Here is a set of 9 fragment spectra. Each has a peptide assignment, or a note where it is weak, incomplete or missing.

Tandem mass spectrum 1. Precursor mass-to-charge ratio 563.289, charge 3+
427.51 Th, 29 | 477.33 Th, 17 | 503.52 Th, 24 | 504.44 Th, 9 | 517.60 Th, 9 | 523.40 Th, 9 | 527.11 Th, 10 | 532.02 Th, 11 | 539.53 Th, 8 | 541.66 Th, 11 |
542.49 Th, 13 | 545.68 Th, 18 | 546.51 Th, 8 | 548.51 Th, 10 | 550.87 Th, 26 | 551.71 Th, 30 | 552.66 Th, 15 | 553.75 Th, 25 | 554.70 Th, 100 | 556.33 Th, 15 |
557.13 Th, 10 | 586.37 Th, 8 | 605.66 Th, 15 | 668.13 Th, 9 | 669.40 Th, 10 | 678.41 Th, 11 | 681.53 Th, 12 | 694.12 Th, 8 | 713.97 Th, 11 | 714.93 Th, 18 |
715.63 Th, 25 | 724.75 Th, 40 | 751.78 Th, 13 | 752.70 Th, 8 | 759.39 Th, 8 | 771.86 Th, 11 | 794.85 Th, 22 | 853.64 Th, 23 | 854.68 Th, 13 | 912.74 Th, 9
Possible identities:
1) M[Oxidation]DKLMEELREHIK [0.20]
2) MDKLM[Oxidation]EELREHIK [0.15]
These differ only in where the modification sits.
Peak assignments under the best match:
- b11++, 714.93

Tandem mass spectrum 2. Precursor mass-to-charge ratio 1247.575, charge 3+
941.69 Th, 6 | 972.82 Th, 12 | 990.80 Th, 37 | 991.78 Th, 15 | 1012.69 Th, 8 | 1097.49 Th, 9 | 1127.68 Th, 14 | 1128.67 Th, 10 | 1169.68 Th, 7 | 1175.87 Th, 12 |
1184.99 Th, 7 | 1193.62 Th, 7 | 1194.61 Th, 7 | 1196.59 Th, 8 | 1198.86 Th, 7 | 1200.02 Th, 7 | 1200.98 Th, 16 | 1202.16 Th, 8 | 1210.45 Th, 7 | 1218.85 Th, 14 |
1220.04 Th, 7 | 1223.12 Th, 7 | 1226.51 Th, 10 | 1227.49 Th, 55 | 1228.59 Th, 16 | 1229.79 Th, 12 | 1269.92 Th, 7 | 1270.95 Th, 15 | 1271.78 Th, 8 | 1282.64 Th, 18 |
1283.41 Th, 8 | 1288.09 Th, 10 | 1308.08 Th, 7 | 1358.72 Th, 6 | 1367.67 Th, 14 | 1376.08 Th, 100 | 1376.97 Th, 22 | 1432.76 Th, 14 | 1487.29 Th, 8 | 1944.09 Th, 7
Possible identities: no confident match

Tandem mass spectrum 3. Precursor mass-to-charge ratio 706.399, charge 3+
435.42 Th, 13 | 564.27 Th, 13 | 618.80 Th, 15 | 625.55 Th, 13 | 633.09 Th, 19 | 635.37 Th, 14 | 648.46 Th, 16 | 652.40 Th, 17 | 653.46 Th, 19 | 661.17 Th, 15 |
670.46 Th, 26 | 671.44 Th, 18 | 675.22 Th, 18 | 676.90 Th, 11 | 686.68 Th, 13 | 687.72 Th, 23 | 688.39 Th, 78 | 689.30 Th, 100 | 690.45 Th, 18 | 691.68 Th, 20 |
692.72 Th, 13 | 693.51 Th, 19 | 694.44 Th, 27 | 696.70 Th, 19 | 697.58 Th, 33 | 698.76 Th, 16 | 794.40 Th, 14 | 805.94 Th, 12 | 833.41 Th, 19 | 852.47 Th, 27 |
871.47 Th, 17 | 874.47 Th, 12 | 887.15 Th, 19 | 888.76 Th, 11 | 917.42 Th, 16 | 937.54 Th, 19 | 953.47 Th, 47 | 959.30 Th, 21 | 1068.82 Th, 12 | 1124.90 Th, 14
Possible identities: no peptide assigned

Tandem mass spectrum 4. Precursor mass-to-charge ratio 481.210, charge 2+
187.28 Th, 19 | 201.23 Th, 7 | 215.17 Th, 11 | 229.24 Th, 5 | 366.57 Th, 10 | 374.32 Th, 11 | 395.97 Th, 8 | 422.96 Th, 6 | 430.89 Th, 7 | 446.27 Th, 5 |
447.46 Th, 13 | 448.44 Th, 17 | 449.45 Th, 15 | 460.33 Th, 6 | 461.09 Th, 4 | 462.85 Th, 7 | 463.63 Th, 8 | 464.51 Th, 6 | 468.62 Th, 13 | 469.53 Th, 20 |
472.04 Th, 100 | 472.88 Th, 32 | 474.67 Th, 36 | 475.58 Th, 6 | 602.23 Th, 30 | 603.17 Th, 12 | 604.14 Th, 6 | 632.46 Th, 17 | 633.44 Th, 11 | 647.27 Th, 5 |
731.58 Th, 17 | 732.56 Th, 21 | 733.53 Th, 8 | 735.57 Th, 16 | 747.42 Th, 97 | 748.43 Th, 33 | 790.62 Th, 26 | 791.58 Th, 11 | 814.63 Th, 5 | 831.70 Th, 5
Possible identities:
1) TLDM[Oxidation]M[Oxidation]YR [0.30]
Peak assignments:
- y4, 632.46
- y5, 747.42
- y5++, 374.32
- y6++, 430.89
- b2, 215.17
- a2, 187.28
- parent-H2O++, 472.04
- y5 isotope, 748.43

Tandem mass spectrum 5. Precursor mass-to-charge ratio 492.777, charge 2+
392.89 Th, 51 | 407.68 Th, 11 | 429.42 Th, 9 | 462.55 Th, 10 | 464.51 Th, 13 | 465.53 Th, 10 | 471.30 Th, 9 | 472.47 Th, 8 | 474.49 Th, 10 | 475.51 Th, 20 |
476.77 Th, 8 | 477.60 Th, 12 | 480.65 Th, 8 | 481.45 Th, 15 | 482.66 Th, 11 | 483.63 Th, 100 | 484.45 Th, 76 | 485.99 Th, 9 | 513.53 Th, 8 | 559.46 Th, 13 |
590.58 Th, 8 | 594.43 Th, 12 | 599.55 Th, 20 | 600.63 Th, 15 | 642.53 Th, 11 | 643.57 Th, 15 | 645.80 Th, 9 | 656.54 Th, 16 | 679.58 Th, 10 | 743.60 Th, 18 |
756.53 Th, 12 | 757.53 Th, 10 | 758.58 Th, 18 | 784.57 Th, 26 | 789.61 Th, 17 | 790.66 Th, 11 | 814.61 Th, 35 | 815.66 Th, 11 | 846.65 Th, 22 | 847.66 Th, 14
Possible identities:
1) SLQGDVIPR [0.70]
Peak assignments:
- y5, 599.55
- y6, 656.54
- y7, 784.57
- y7++, 392.89
- parent-H2O++, 483.63

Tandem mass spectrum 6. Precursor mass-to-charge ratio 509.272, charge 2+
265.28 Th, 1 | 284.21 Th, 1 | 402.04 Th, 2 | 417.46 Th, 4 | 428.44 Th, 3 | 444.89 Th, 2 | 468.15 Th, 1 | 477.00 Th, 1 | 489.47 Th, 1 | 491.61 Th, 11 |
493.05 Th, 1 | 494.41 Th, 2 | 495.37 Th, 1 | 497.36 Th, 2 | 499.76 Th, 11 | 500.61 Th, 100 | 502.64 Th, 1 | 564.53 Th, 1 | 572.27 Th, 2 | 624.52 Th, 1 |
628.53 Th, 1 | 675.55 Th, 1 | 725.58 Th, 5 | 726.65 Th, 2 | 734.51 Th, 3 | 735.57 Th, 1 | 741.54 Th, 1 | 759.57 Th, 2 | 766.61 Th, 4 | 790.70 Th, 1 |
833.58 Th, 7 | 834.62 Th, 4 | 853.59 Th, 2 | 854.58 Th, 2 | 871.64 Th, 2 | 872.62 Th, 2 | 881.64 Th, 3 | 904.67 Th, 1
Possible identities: unidentified

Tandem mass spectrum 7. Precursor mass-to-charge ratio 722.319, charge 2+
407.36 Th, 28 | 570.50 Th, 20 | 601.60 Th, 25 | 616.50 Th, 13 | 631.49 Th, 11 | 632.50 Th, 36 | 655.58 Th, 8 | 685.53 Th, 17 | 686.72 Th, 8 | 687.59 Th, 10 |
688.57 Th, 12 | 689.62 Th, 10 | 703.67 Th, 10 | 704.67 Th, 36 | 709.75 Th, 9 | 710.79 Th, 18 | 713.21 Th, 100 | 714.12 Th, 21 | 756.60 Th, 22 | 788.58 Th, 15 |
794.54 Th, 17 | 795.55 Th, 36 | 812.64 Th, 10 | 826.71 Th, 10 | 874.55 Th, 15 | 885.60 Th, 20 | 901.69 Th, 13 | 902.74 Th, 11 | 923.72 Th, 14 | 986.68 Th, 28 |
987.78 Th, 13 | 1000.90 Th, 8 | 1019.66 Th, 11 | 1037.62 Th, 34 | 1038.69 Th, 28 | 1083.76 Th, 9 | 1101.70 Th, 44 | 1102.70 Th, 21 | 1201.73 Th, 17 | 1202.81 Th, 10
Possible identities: no reliable match

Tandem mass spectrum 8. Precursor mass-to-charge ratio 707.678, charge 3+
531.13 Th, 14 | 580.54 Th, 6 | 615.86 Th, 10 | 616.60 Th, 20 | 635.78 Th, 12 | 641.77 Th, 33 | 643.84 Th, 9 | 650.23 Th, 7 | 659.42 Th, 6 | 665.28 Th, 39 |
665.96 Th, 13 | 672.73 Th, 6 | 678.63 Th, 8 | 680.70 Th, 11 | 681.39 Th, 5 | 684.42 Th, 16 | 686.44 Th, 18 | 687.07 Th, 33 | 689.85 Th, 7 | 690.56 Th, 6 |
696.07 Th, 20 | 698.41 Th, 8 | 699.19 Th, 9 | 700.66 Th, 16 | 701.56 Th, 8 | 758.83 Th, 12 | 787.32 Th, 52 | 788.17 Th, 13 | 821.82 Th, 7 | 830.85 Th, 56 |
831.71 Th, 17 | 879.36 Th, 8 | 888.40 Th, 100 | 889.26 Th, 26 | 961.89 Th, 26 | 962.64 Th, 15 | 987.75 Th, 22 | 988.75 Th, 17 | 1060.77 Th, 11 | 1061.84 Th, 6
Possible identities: unassigned

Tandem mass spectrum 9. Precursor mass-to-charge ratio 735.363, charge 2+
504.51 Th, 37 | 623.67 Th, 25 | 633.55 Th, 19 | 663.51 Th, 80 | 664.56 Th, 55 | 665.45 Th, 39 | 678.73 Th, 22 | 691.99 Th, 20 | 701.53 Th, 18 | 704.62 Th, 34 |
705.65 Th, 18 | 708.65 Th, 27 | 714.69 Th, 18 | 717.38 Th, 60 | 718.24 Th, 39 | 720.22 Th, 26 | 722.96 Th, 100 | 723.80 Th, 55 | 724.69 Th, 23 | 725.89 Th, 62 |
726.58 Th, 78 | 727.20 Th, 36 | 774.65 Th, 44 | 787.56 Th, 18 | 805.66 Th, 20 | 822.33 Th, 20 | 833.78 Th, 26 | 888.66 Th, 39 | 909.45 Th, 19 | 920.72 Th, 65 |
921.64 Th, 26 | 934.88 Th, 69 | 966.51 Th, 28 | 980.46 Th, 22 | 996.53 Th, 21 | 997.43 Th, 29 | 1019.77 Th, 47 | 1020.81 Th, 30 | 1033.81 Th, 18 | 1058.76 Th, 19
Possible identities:
1) EGSYLSEAEPFLK [0.75]
Peak assignments:
- y4, 504.51
- y5, 633.55
- y6, 704.62
- y7, 833.78
- y8, 920.72
- y9, 1033.81
- b9, 966.51
- parent-H2O++, 726.58
- y6 isotope, 705.65
- y8 isotope, 921.64

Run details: Sample from Selaginella moellendorffii. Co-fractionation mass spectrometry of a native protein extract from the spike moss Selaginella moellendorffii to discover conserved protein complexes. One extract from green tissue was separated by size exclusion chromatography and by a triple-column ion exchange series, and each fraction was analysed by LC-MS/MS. Protease for the digest: trypsin. The peptides were measured on Orbitrap Fusion Lumos. Fragment tolerance: 0.5 m/z.